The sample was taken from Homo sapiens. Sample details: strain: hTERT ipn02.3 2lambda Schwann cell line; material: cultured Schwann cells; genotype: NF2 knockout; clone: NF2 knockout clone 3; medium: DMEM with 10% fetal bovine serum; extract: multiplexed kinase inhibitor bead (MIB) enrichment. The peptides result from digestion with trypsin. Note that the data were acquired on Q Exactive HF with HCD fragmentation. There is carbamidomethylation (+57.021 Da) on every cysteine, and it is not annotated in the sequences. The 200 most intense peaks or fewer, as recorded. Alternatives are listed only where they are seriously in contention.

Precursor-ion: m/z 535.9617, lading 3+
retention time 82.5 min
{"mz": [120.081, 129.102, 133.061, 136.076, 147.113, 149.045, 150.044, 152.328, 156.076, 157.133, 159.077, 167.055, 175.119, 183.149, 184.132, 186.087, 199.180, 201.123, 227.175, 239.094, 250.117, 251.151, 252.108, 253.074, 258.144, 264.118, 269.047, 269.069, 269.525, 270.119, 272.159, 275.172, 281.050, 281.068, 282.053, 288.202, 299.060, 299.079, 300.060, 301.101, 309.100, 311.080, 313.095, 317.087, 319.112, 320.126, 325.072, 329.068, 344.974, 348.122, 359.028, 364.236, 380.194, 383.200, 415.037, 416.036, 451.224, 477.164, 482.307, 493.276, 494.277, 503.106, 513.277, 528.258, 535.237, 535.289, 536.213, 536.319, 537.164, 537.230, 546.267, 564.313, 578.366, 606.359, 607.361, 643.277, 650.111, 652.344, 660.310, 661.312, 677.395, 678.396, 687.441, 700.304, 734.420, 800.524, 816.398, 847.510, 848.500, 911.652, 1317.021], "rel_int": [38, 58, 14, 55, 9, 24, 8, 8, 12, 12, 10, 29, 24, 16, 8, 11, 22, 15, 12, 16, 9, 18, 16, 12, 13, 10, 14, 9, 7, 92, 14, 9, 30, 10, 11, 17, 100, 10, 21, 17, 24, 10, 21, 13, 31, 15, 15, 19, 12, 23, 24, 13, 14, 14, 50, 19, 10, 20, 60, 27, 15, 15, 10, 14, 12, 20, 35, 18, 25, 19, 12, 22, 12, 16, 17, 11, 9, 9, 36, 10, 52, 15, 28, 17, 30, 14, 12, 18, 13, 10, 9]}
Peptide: ILHEIALGVNYLHN
Confidence in the match: confident
PTMs: none
Chemical formula: C74H116N20O20
Monoisotopic mass: 1604.8675 Da
From protein: Receptor-interacting serine/threonine-protein kinase 2 (RIPK2, O43353)
Protein positions: 124-137
Protein's organism: Homo sapiens
Ions assigned: 133.06 y1, 270.12 y2, 383.20 y3, 546.27 y4, 660.31 y5, 380.19 y6²⁺, 816.40 y7, 227.18 b2, 364.24 b3, 493.28 b4, 606.36 b5, 677.40 b6, 847.51 b8, 252.11 y2-H2O, 528.26 y4-H2O, 643.28 y5-NH3, 199.18 a2, 578.37 a5, 136.08 immonium Y, 494.28 b4 isotope, 661.31 y5 isotope, 678.40 b6 isotope